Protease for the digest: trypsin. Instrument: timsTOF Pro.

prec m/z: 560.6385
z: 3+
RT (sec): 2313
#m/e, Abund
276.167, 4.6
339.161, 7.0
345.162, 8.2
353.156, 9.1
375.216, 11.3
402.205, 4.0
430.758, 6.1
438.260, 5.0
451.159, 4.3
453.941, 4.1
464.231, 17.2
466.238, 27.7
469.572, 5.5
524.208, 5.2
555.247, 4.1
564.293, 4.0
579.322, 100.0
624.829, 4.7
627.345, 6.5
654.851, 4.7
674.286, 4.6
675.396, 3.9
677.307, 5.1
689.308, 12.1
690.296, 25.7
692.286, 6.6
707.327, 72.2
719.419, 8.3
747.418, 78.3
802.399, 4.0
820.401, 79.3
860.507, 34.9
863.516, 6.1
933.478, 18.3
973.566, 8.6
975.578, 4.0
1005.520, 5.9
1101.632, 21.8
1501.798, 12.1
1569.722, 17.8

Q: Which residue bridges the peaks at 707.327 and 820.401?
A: Spacing 113.074 -> leucine or isoleucine (L/I), residue mass 113.084.

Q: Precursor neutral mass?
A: Multiplying (m/z − 1.00728) by 3 gives a neutral mass of 1678.894 Da.

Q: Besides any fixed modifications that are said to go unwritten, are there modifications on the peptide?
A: No, there is none to report.

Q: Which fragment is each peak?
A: 464.231 (y(4)), 707.327 (y(6) +QD), 820.401 (y(7) +I), 933.478 (y(8) +I), 353.156 (b(4)), 466.238 (b(5) +L), 579.322 (b(6) +I), 747.418 (b(8) +PA), 860.507 (b(9) +I), 430.758 (b(9)++), 973.566 (b(10) +I), 1101.632 (b(11) +Q), 689.308 (y(6)-H2O), 690.296 (y(6)-NH3), 345.162 (y(6)-H2O++), 802.399 (y(7)-H2O), 719.419 (a(8))

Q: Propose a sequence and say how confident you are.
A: SAHGLIPAIIQDSETK, near certain, 99%

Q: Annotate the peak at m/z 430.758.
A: m/z 430.758, ion b(9)++, the first 9 residues (SAHGLIPAI), charge 2+.